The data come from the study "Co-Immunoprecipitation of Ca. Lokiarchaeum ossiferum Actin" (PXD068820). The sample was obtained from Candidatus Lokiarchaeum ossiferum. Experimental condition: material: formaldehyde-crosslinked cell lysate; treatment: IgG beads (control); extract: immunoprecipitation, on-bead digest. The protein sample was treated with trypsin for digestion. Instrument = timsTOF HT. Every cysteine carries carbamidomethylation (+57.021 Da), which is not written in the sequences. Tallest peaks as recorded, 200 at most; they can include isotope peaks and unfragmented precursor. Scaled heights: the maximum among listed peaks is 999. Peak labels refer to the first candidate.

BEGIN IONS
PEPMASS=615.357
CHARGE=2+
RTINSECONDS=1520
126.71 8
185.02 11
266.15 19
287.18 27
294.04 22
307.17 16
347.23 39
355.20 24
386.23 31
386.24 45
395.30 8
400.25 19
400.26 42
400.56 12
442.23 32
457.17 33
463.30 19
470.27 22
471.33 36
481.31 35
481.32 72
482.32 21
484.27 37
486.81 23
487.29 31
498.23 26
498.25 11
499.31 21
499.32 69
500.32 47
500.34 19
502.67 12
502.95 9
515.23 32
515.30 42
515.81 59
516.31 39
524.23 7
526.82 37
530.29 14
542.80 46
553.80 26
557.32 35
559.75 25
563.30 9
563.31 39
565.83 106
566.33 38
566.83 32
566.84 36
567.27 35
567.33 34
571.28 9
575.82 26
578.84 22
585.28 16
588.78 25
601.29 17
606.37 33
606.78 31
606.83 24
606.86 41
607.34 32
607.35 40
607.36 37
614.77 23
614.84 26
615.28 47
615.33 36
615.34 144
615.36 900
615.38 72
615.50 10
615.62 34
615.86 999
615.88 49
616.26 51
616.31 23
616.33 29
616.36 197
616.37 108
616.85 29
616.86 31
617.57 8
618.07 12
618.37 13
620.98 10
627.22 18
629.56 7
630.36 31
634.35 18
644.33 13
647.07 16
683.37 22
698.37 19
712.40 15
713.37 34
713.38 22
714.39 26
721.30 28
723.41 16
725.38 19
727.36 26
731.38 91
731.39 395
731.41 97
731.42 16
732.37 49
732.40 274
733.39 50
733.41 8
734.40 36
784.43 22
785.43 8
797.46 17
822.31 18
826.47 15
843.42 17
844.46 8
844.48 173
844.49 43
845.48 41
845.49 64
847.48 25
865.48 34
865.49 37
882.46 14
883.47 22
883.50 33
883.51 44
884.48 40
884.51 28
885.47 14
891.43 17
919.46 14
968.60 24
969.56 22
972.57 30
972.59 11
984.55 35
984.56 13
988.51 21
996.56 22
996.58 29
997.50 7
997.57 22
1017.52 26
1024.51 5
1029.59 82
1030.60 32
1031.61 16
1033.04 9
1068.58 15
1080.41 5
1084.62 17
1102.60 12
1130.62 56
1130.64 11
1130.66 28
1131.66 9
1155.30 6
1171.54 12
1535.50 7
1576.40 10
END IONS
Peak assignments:
347.23 → y3+ +LSK
563.31 → y5+ +SE
634.35 → y6+ +A
731.39 → y7+ +P
844.48 → y8+ +L
972.57 → y9+ +K
1029.59 → y10+ +G
515.30 → y10++
1130.66 → y11+ +T
565.83 → y11++
386.24 → b4+
499.32 → b5+ +L
883.50 → b9+
996.58 → b10+ +L
713.38 → y7-H2O+
826.47 → y8-H2O+
557.32 → y11-NH3++
481.31 → b5-H2O+
865.48 → b9-H2O+
471.33 → a5+
606.86 → parent-NH3++
615.36 → parent++
498.25 → int PASEL
566.33 → y11++ M+1
566.83 → y11++ M+2
567.33 → y11++ M+3
607.36 → parent-NH3++ M+1
845.48 → y8+ M+1
884.51 → b9+ M+1
1030.60 → y10+ M+1
1031.61 → y10+ M+2
1131.66 → y11+ M+1
ID: VTGKLPASELSK, 99%
Modified residues: none | Molecular formula: C54H96N14O18 | Calculated mass: 1228.7027 Da | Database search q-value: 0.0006 | Protein match: Elongation factor 2 (NEF87_001175, A0ABY6HN09) | Position in protein: 677-688 | Protein's organism: Candidatus Lokiarchaeum | Neutral mass: 1228.699 Da